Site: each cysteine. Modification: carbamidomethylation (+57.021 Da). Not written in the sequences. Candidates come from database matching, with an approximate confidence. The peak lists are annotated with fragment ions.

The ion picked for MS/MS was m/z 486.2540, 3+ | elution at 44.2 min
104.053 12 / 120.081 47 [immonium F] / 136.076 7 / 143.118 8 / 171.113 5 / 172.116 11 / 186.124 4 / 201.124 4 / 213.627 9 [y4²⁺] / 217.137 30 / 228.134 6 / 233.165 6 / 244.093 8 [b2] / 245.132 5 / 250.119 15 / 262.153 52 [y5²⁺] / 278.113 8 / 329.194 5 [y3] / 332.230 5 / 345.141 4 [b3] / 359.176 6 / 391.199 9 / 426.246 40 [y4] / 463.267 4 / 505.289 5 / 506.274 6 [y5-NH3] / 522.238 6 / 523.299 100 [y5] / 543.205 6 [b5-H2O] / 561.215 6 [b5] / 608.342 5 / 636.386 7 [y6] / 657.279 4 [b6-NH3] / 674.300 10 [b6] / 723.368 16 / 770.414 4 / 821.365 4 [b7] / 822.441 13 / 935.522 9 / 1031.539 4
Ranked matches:
* NETSELFIPPGPR (99%)
Monoisotopic mass: 1455.7358 Da | Error: +3.0 ppm | Source protein: Energy-dependent translational throttle protein EttA (ettA, A0A6L9JRA0) | Measured neutral mass: 1455.740 Da | Residues whose order the peaks leave open: N1-E2, S4-E5, G11-R13

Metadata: The analysed material came from Photorhabdus laumondii. Enzyme: trypsin. What were the spectra measured on? Q Exactive.